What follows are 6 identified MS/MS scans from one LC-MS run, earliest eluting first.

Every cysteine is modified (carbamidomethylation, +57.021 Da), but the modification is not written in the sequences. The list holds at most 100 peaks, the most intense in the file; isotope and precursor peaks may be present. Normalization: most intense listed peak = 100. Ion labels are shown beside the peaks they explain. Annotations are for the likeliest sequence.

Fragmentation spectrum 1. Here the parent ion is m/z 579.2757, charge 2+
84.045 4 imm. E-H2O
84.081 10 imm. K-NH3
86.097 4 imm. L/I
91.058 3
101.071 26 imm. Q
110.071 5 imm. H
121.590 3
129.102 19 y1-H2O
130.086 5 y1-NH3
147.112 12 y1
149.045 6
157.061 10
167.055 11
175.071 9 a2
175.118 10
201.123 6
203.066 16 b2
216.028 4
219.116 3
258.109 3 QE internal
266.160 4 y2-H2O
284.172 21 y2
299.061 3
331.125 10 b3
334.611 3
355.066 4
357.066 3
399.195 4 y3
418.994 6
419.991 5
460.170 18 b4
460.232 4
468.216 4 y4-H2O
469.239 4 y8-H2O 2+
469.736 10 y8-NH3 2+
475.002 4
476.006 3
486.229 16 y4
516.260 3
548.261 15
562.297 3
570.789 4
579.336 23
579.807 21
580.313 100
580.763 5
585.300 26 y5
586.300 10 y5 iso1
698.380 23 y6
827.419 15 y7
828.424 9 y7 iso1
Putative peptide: SDQEIVSDHK (near certain)
Calculated mass: 1156.5360 Da
Precursor mass error: +0.7 ppm
Matched intensity: 52%
Cleavages seen: 8 of 9
Source protein: Uncharacterized protein (A0A7M7H8N4)

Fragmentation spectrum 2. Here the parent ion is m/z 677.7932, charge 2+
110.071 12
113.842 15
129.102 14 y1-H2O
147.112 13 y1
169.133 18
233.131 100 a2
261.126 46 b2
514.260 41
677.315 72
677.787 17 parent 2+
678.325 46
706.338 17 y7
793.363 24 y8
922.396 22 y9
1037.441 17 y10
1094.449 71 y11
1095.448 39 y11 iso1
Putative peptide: M(ox)LGDESGNSEATK (near certain)
Calculated mass: 1353.5718 Da
Precursor mass error: +0.0 ppm
Matched intensity: 65%
Cleavages seen: 6 of 12
Source protein: Uncharacterized protein (A0A7M7H8N4)

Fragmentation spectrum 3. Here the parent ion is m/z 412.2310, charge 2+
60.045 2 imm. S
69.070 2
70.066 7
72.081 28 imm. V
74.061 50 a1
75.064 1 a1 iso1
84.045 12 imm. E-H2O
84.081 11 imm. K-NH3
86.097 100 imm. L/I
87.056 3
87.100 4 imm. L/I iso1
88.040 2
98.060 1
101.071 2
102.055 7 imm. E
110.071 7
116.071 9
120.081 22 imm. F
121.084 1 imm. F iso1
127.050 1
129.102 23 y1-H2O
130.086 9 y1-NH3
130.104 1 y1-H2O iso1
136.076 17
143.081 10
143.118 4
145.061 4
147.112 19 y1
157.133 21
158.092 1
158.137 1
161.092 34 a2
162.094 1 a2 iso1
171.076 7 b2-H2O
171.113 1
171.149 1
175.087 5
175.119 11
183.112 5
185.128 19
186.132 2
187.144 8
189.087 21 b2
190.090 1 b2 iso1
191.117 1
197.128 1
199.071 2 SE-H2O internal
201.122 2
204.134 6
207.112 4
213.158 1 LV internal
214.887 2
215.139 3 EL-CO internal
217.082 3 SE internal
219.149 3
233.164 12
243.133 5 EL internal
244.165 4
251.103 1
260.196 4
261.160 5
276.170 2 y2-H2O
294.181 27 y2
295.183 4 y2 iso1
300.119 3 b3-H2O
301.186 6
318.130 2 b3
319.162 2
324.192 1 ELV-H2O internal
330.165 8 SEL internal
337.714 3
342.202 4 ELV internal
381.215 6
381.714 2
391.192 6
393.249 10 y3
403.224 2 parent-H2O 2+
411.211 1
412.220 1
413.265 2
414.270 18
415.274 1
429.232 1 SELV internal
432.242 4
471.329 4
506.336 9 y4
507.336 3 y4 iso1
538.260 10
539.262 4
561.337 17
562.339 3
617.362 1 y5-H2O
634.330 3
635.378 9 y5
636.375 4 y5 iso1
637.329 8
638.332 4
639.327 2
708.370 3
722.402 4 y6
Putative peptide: TSELVFK (near certain)
Calculated mass: 822.4487 Da
Precursor mass error: -1.5 ppm
Matched intensity: 61%
Cleavages seen: 6 of 6
Source protein: Lipocalin/cytosolic fatty-acid binding domain-containing protein (103316662, A0A7M7QQ99)
Probably co-isolated: IAVFSER, 2+, precursor 411.23. Ions: y1 175.119, b2 185.128, y3 391.192, y4 538.260, y5 637.329, y6 708.370

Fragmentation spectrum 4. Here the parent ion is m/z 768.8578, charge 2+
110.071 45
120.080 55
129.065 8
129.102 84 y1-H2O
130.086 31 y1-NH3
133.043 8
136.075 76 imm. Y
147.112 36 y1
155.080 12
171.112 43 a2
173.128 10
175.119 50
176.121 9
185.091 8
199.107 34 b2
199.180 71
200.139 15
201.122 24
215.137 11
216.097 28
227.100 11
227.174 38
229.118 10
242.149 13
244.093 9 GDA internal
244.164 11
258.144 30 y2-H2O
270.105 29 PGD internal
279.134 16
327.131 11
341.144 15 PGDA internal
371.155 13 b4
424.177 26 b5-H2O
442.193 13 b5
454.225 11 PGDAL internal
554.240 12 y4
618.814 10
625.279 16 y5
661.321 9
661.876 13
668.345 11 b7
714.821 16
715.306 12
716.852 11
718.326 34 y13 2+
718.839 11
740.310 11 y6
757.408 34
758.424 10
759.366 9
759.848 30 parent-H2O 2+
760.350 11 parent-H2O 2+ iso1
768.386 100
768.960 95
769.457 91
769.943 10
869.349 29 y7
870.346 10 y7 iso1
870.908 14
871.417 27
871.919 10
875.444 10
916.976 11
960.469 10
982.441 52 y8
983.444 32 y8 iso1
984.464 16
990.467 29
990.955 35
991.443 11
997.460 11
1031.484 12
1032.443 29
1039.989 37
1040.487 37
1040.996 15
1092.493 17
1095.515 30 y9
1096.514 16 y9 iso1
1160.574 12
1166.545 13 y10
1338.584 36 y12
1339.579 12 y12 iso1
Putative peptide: TPGDALLEDADYEK (near certain)
Calculated mass: 1535.6991 Da
Precursor mass error: +1.2 ppm
Matched intensity: 39%
Cleavages seen: 10 of 13
Source protein: Angiotensin-converting enzyme (A0A7M7QW88)

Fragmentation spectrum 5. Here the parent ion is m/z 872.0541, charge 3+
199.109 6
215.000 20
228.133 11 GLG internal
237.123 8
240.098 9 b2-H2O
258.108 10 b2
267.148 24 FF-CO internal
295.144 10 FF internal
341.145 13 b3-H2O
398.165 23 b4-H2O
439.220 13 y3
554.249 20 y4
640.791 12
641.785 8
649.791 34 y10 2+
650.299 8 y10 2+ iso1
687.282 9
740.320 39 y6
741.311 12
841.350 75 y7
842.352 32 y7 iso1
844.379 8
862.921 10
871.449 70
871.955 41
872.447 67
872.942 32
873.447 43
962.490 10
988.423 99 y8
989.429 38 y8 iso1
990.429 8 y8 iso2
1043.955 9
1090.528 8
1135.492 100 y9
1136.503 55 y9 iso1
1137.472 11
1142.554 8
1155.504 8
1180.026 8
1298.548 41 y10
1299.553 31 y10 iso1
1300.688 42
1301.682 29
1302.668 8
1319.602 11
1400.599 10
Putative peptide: EQTGLGKEEENTYFFTGEDYEK (very likely)
Calculated mass: 2613.1395 Da
Precursor mass error: +0.4 ppm
Matched intensity: 58%
Cleavages seen: 8 of 21
Source protein: SKA complex subunit 1 (A0A7M7QW30)

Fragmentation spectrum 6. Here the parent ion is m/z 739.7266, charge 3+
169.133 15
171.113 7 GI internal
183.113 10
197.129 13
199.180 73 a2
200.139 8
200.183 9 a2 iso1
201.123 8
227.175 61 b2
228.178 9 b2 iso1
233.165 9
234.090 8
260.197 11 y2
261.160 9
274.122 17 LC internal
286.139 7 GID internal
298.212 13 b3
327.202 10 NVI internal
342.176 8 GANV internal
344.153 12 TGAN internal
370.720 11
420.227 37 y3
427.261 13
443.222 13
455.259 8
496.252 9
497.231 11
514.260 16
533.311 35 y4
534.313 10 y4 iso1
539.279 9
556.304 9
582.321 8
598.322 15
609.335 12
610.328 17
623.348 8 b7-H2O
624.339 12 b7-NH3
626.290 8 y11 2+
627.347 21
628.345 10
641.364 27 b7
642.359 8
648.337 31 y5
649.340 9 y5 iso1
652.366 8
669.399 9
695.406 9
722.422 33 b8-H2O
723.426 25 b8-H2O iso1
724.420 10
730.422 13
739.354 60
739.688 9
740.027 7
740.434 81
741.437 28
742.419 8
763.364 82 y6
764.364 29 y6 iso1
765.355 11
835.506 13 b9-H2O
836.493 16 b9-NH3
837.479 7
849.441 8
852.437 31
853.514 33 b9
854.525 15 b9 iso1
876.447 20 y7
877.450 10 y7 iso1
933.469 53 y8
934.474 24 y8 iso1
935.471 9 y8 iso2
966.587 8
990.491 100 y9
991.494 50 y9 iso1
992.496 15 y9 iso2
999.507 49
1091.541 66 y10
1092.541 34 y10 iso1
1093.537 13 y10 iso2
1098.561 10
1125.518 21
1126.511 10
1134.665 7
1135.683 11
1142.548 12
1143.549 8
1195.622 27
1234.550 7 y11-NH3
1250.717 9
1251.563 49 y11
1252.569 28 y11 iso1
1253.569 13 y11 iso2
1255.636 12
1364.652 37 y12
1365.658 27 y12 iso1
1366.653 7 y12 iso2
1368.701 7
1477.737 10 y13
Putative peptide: ILATGANVILCTGGIDDLCLK (near certain)
Calculated mass: 2216.1545 Da
Precursor mass error: +1.6 ppm
Matched intensity: 62%
Cleavages seen: 15 of 20
Source protein: T-complex protein 1 subunit alpha (100115577, A0A7M7G490)

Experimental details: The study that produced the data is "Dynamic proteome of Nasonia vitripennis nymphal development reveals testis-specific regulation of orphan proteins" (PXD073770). The biological source of the sample is Nasonia vitripennis. Proteolysis: trypsin. Spectra from Q Exactive HF.